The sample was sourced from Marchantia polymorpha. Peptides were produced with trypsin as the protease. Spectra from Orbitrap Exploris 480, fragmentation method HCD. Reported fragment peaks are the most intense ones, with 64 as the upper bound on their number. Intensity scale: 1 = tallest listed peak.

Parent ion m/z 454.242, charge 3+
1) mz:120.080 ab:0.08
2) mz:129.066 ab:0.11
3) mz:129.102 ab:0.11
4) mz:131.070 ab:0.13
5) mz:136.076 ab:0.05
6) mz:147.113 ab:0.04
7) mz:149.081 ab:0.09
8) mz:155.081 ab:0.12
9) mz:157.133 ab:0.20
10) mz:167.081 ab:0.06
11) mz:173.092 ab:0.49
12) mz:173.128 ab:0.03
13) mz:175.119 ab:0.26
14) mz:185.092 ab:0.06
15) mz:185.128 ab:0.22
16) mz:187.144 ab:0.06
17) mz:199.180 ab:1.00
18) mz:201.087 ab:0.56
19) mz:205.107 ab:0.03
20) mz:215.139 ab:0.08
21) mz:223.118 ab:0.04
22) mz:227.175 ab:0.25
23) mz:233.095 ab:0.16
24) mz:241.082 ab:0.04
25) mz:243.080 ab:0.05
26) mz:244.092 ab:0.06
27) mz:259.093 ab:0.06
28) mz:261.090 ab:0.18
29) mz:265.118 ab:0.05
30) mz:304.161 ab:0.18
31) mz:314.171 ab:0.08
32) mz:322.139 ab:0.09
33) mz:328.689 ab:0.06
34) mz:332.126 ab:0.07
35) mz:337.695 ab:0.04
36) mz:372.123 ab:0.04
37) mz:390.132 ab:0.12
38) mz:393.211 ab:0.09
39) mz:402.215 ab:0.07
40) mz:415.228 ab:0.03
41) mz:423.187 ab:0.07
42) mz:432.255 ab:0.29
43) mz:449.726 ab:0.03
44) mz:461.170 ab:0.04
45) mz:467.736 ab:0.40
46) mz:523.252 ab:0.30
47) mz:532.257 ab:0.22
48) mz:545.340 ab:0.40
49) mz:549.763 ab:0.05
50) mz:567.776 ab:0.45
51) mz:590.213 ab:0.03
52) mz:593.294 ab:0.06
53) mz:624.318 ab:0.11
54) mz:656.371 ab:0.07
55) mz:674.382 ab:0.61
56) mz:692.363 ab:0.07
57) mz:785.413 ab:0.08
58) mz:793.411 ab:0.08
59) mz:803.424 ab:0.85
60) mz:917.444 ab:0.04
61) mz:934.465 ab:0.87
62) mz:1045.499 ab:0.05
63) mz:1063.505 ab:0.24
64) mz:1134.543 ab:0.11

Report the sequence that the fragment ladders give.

Given a precursor m/z of 454.242 and a charge of 3+, the neutral mass equals 1359.704 Da.

Series: y; read from: C-terminus; start: water plus a proton (19.018):
y1 175.119: +156.101 = R
y2 304.161: +129.042 = E
y3 432.255: +128.094 = K
y4 545.340: +113.085 = L/I
y5 674.382: +129.042 = E
y6 803.424: +129.042 = E
y7 934.465: +131.041 = M
y8 1063.505: +129.040 = E
y9 1134.543: +71.038 = A
Subtract the last y ion from the whole peptide (MH+): 226.17 = tentatively L/I + L/I

What the steps support is {226.17}AEMEELKER; they leave the rest open. L is written for L/I.

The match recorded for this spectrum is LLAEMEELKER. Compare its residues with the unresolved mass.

226.17 Da is LL, whose residues add up to 226.168.
Total: 1359.707 Da calculated, 1359.704 Da from the precursor.

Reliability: confident, 99%
What each peak is: 157.133 -> internal LA-CO, 173.092 -> internal AE-CO, 175.119 -> y1, 185.128 -> internal LA, 199.180 -> a2, 201.087 -> internal AE, 227.175 -> b2, 233.095 -> internal EM-CO, 241.082 -> internal EE-H2O, 243.080 -> internal EM-H2O, 259.093 -> internal EE, 261.090 -> internal EM, 304.161 -> y2, 314.171 -> internal LAE, 328.689 -> y5-H2O²⁺, 332.126 -> internal AEM, 337.695 -> y5²⁺, 372.123 -> internal EME-H2O, 390.132 -> internal EME, 393.211 -> y6-H2O²⁺, 402.215 -> y6²⁺, 415.228 -> y3-NH3, 432.255 -> y3, 461.170 -> internal AEME, 467.736 -> y7²⁺, 523.252 -> y8-H2O²⁺, 532.257 -> y8²⁺, 545.340 -> y4, 567.776 -> y9²⁺, 624.318 -> y10²⁺, 656.371 -> y5-H2O, 674.382 -> y5, 785.413 -> y6-H2O, 803.424 -> y6, 917.444 -> y7-NH3, 934.465 -> y7, 1045.499 -> y8-H2O, 1063.505 -> y8, 1134.543 -> y9